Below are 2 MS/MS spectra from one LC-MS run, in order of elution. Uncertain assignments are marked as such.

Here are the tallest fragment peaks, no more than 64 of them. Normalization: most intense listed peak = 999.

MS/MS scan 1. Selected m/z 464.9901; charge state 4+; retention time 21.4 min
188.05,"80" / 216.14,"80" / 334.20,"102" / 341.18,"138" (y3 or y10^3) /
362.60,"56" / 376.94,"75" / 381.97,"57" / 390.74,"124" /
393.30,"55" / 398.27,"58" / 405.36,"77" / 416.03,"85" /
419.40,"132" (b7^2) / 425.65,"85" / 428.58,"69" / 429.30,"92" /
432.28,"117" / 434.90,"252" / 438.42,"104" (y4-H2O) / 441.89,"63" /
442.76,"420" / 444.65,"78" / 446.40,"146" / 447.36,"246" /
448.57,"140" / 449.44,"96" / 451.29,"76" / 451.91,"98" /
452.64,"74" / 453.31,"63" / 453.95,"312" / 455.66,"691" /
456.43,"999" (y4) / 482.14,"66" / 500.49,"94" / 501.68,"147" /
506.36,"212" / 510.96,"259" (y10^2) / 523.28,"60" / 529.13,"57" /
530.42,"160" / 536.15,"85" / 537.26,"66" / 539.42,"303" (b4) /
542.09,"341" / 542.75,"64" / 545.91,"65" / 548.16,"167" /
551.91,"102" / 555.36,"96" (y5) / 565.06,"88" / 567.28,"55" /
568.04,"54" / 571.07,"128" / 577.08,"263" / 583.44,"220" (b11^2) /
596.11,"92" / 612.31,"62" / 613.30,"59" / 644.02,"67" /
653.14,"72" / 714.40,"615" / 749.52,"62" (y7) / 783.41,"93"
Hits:
1. [+57.0215]-SKEHANIGTIGHVDHGK	speculative
2. SKEH[+57.0215]ANIGTIGHVDHGK	speculative
3. SKEHANIGTIGH[+57.0215]VDHGK	speculative
4. SKE[+57.0215]HANIGTIGHVDHGK	speculative

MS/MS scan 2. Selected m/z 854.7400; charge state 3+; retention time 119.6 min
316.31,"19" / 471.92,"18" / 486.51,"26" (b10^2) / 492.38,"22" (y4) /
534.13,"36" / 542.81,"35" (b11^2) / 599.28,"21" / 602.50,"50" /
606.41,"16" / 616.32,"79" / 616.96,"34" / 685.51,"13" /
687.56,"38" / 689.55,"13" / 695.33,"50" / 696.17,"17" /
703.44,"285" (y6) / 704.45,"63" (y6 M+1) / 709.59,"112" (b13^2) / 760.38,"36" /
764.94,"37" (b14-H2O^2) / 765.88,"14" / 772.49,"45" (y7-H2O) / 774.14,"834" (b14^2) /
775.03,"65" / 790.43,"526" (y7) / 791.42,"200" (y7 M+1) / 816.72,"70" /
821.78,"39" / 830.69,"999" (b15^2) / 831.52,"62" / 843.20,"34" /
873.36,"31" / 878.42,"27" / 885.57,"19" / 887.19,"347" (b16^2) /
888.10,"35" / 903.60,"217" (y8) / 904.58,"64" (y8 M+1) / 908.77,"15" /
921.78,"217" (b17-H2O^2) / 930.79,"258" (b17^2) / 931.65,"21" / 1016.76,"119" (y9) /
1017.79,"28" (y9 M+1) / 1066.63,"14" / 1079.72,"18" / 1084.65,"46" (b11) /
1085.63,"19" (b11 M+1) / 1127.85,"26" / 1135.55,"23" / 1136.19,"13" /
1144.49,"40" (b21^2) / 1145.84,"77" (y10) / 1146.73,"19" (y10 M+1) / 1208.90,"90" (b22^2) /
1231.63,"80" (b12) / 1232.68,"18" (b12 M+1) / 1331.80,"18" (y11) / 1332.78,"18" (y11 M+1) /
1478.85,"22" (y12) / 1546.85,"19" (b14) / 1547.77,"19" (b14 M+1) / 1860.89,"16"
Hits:
1. N[-17.0265]NGGGHLNHSLFWELLSPNSEEK	speculative
2. NNGGGHLN[-17.0265]HSLFWELLSPNSEEK	speculative
3. NN[-17.0265]GGGHLNHSLFWELLSPNSEEK	speculative

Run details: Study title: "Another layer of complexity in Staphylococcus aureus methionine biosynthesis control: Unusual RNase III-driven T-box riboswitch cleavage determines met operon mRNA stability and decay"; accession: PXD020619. The specimen is from Staphylococcus aureus subsp. aureus str. Newman. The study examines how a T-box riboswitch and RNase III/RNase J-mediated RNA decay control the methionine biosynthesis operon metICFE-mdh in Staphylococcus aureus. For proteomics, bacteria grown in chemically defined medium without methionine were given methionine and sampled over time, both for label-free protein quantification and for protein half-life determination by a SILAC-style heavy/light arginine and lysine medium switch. Digestion enzyme: trypsin. Fragmentation by CID. Fragment m/z values are accurate only to about 0.5.